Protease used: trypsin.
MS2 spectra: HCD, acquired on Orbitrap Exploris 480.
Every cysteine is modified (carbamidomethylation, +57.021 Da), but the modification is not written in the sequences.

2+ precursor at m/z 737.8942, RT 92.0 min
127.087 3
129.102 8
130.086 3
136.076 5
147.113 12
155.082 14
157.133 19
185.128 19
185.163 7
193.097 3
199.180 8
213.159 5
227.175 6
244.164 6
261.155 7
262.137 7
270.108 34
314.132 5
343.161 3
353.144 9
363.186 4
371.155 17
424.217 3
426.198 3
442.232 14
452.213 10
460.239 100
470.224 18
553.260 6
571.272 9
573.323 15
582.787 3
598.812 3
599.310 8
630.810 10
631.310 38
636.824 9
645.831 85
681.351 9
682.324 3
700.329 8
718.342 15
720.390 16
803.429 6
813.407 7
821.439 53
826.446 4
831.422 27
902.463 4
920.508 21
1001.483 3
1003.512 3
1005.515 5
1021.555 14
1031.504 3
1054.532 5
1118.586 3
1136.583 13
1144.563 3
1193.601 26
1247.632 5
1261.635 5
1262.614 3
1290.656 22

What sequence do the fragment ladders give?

The precursor ion (m/z 737.8942, charge 2+) has a neutral mass of 1473.774 Da.

y ions, from the C-terminus, starting at water plus a proton (19.018):
y1 147.113: +128.095 = K
y2 262.137: +115.024 = D
y3 363.186: +101.049 = T
y4 460.239: +97.053 = P
y5 573.323: +113.084 = L/I
y6 720.390: +147.067 = F
y7 821.439: +101.049 = T
y8 920.508: +99.069 = V
y9 1021.555: +101.047 = T
y10 1136.583: +115.028 = D
y11 1193.601: +57.018 = G
y12 1290.656: +97.055 = P
What is left from the last y ion to MH+: 184.13 = a gap consistent with A + L/I

b series, read from the N-terminus, beginning at a proton (1.007):
b2 185.128: +184.121 = a gap consistent with A + L/I
b(n) 902.463: +717.335 = an unassigned stretch

That gives {184.121}PGDTVTFLPTDK; these steps do not settle the rest. L stands for leucine or isoleucine, which have the same mass.

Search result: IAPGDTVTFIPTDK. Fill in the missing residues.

IA accounts for the 184.121 gap (calc. 184.121).
Total: 1473.772 Da calculated, 1473.774 Da from the precursor.

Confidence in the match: almost certain, 99%
Peaks accounted for: 127.087: int PG-CO; 129.102: y1-H2O; 130.086: y1-NH3; 147.113: y1; 155.082: int PG; 157.133: a2; 185.128: b2; 262.137: y2; 270.108: int PGD; 314.132: int PTD; 363.186: y3; 371.155: int PGDT; 442.232: y4-H2O; 460.239: y4; 470.224: int PGDTV; 571.272: int PGDTVT; 573.323: y5; 636.824: y12-H2O²⁺; 645.831: y12²⁺; 681.351: y13²⁺; 720.390: y6; 803.429: y7-H2O; 821.439: y7; 902.463: b9; 920.508: y8; 1021.555: y9; 1136.583: y10; 1193.601: y11; 1290.656: y12